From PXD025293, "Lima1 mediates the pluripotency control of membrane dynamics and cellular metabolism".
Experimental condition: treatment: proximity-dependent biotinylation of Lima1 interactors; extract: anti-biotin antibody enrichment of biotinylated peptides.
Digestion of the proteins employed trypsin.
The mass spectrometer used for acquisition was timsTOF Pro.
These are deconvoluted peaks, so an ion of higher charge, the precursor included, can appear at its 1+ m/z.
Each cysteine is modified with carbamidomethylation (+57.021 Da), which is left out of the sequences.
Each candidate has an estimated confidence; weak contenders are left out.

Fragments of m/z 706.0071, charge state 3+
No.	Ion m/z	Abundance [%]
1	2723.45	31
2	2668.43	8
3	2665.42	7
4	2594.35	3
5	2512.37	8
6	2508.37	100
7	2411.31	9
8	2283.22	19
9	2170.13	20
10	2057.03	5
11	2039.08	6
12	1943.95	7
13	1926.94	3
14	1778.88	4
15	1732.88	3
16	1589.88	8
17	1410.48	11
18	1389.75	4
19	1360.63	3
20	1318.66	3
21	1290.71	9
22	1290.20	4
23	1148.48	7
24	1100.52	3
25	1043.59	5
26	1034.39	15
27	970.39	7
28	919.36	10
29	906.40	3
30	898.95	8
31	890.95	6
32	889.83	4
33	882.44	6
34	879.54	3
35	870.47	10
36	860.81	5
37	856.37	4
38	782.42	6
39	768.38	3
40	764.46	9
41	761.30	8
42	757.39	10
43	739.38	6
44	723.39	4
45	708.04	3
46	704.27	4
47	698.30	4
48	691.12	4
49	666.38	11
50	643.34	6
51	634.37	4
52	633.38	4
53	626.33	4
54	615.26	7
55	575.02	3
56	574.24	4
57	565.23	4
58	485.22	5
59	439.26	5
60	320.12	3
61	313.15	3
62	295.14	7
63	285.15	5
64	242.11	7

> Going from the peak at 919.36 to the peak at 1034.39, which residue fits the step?
gap=115.03; residue=aspartate (D); residue mass=115.03

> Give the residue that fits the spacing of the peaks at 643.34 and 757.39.
The gap amounts to 114.05; the matching residue is asparagine (N) at residue mass 114.04.

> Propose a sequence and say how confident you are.
GFDPLLNLVLDGTM[Oxidation]EYM[Oxidation]R
Confidence: very strong
Could also be: none close

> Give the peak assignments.
y8 at 1034.39, b7 at 757.39, y7 at 919.36, b8 at 870.47, y5 at 761.30, y15^2+ at 898.95, y10-NH3^2+ at 615.26, y8-CH4SO at 970.39, b7-H2O at 739.38, b6 at 643.34, y3 at 485.22, y9^2+ at 574.24, y15-H2O at 1778.88, y9-H2O^2+ at 565.23, b3 at 320.12

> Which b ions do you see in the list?
b3, b6, b7 and b8.

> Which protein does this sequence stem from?
U6 snRNA-associated Sm-like protein LSm7 (Lsm7, Q9CQQ8), residues 39 to 56.

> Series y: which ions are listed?
y3, y5, y7, y8, y9 and y15.

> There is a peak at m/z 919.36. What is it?
The m/z 919.36 peak is y7, meaning the last 7 residues (GTMEYMR), charge 1+.